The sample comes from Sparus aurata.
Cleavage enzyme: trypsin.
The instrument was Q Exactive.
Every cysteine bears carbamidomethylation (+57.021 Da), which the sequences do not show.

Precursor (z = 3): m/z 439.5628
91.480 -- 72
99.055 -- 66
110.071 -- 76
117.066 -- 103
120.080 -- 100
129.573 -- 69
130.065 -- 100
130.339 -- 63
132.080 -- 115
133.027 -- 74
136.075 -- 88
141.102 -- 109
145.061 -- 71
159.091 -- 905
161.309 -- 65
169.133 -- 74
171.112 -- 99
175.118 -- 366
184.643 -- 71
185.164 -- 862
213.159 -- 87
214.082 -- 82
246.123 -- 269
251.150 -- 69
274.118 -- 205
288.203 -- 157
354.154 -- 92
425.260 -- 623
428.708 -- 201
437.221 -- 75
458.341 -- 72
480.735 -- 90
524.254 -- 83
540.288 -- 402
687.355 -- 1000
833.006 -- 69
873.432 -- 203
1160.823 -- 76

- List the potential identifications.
  VLGSSWFDHIR
Certainty: 99%

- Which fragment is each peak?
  {"687.355": "y5", "159.091": "immonium W", "185.164": "a2", "425.260": "y3", "540.288": "y4", "175.118": "y1", "246.123": "internal SW-CO", "274.118": "internal SW", "873.432": "y6", "428.708": "y6-NH3²⁺", "288.203": "y2", "117.066": "internal GS-CO", "120.080": "immonium F", "171.112": "internal LG", "480.735": "y7²⁺", "213.159": "b2", "524.254": "y8²⁺", "110.071": "immonium H", "437.221": "y6²⁺", "145.061": "internal GS", "251.150": "internal HI"}

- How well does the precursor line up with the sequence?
  We calculate m/z 439.5630, so the error is -0.6 ppm.

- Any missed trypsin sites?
  Zero.